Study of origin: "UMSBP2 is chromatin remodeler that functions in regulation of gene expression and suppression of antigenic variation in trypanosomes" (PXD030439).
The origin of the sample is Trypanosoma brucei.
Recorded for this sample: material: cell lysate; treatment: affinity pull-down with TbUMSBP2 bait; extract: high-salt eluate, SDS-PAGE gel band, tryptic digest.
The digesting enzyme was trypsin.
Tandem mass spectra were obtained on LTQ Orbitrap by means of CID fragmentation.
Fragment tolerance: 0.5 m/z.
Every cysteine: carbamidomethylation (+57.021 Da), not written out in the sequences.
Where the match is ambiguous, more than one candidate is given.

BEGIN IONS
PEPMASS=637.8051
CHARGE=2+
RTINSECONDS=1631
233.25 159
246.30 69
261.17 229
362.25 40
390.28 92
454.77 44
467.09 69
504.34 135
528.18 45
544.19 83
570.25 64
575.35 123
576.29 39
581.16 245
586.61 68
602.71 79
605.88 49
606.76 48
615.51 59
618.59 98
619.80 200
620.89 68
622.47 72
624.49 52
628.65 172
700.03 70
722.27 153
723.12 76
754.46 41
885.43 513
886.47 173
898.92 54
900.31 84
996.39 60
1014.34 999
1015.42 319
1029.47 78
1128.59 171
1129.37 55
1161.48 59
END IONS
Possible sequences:
- LFEYM[Oxidation]AEEVK, 99%
PTMs: oxidation on M5
Formula: C58H87N11O19S
Calculated mass: 1273.5900 Da
Mass error: +4.4 ppm
Bond coverage: 9 of 9
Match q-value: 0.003
Source protein: Heat shock protein, putative (Tb10.389.0880, Q388X2)
Protein's organism: Trypanosoma brucei
Observed mass: 1273.596 Da
Annotated peaks: 246.30 = y2; 504.34 = y4; 575.35 = y5; 722.27 = y6; 885.43 = y7; 1014.34 = y8; 1161.48 = y9; 581.16 = y9^2+; 261.17 = b2; 390.28 = b3; 900.31 = b7; 1029.47 = b8; 1128.59 = b9; 996.39 = y8-18; 233.25 = a2; 362.25 = a3; 628.65 = parent-18^2+; 576.29 = y5 13C; 723.12 = y6 13C; 886.47 = y7 13C; 1015.42 = y8 13C